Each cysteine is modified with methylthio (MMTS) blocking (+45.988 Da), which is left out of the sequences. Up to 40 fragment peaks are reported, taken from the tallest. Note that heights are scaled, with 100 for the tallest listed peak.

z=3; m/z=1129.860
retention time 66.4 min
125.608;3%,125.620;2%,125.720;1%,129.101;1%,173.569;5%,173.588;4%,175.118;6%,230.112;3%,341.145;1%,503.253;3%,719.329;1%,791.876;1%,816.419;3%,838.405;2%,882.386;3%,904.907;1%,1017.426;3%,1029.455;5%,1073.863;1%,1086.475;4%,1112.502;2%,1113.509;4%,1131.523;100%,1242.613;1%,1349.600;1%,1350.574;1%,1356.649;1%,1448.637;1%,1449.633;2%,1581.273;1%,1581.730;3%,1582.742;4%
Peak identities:
| m/z | ion |
|---|---|
| 175.118 | y1+ +R |
| 503.253 | y4+ +NVD |
| 719.329 | y6+ +SE |
| 882.386 | y7+ +Y |
| 1029.455 | y8+ +F |
| 1581.730 | y13+ |
| 230.112 | b2+ +TQ |
| 1448.637 | b12+ |
| 1449.633 | b12+ 13C |
| 1582.742 | y13+ 13C |
Match: TQYQGDNHYELVKETPENLVFYSENVDR
Assignment confidence: 0.90
Competing matches: n/a
Modified residues: none; Elemental formula: C149H219N39O52; Bond coverage: 8 of 27; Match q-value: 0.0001; From protein: Predicted gene 5938 (Gm5938, A2AEN9); Location: 87-114; Precursor neutral mass: 3386.558 Da

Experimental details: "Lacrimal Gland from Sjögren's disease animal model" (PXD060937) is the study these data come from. Organism(s): Mus musculus. Sample details: material: lacrimal gland; strain: BALB/c; health: healthy control; time: 38 weeks of age; extract: urea lysate, S-Trap tryptic digest. Proteolysis: trypsin. Measured on Orbitrap Fusion ETD (HCD).